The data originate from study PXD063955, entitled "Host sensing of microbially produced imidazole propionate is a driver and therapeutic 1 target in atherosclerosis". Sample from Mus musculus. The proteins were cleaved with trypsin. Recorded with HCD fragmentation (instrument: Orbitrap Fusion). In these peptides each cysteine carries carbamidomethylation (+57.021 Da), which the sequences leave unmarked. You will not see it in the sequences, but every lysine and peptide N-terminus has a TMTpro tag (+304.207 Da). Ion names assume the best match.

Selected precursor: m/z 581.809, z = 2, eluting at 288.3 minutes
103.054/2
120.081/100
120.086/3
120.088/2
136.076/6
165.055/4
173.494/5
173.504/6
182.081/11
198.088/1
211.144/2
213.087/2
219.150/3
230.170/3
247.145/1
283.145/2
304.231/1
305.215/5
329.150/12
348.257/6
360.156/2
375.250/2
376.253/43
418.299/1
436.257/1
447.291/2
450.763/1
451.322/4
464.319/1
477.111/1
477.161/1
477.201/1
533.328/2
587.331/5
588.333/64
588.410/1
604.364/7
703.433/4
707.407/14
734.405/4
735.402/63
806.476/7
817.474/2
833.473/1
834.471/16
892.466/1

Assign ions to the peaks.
[(182.081, "y1"), (329.150, "y2"), (376.253, "b1"), (588.333, "b3"), (735.402, "b4"), (834.471, "b5"), (348.257, "a1"), (707.407, "a4"), (806.476, "a5"), (213.087, "internal PD"), (219.150, "internal FV-CO"), (247.145, "internal FV"), (360.156, "internal PDF"), (120.081, "F immonium"), (136.076, "Y immonium"), (305.215, "cleaved tag")]

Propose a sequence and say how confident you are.
APDFVFY [90%]

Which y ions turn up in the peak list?
y1 and y2.

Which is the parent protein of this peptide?
Moesin (Msn, P26041), residues 264 to 270; number of other genes with the same peptide: 2.

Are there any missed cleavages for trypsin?
None were missed.